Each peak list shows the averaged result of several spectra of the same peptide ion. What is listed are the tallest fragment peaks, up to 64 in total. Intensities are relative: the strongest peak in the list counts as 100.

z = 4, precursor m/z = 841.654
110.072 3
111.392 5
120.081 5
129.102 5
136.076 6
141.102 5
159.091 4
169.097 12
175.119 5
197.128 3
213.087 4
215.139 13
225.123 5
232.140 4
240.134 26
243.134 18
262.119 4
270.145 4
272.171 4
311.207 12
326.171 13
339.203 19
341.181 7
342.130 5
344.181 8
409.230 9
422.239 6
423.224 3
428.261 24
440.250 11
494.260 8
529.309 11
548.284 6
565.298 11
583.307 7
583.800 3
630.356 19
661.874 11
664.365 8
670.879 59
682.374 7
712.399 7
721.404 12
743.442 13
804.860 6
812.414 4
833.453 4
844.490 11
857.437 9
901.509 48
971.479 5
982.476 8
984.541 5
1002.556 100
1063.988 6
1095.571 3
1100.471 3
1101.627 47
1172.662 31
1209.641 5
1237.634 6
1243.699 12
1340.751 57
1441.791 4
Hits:
1) ERPPTTWNLAAPDEYGFYANVNPHVDHPR (fairly confident, 90%)
Mods: none; Calculated mass: 3362.5857 Da; Matched intensity: 11%; Order taken from the database: E1-N8, P12-V21, P23-D26
Peak assignments: 110.072 -> imm. H, 120.081 -> imm. F, 136.076 -> imm. Y, 159.091 -> imm. W, 175.119 -> y1, 272.171 -> y2, 409.230 -> y3, 548.284 -> b9 2+, 583.800 -> b10 2+, 857.437 -> y7, 971.479 -> y8, 982.476 -> b8, 1063.988 -> y18 2+, 1095.571 -> b9, 1209.641 -> a11, 1237.634 -> b11

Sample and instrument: Sample: Escherichia coli. Note that fragmentation was by HCD.